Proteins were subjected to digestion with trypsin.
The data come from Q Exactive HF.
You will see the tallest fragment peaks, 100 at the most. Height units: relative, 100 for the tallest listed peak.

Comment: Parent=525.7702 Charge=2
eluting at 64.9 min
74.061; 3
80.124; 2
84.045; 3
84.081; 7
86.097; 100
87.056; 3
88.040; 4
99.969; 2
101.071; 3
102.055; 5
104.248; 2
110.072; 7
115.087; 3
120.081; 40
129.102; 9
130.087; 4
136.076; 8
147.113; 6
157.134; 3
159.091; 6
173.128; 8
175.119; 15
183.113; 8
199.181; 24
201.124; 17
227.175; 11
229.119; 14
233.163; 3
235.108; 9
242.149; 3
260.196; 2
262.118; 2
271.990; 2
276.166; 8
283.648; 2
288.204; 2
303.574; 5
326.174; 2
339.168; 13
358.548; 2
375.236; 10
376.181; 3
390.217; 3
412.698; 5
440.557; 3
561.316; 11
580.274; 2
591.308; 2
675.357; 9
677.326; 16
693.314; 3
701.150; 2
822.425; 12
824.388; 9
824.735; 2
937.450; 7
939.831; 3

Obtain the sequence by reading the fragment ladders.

Precursor at m/z 525.7702 and 2+, hence neutral mass 1049.526 Da.

Series: y; read from: C-terminus; start: water plus a proton (19.018):
y1 175.119: +156.101 = R
y2 276.166: +101.047 = T
y3 375.236: +99.070 = V
y4 561.316: +186.080 = W
y5 675.357: +114.041 = N
y6 822.425: +147.068 = F
y7 937.450: +115.025 = D
Spacing between the final y ion and MH+: 113.08 = L/I

From a start of one proton (1.007), the b ions read from the N-terminal end:
b2 229.119: +228.112 = a gap that could be D + L/I, or E + V, or M + P
b3 376.181: +147.062 = F

The spectrum matches LDFNWVTR, whose calculated mass is 1049.529 Da. Telling L from I takes more than these masses.

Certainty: high
Fragment annotation:
74.061  T immonium
86.097  L/I immonium
87.056  N immonium
88.040  D immonium
120.081  F immonium
159.091  W immonium
175.119  y1
201.124  a2
229.119  b2
262.118  internal-FN
276.166  y2
375.236  y3
376.181  b3
561.316  y4
675.357  y5
822.425  y6
937.450  y7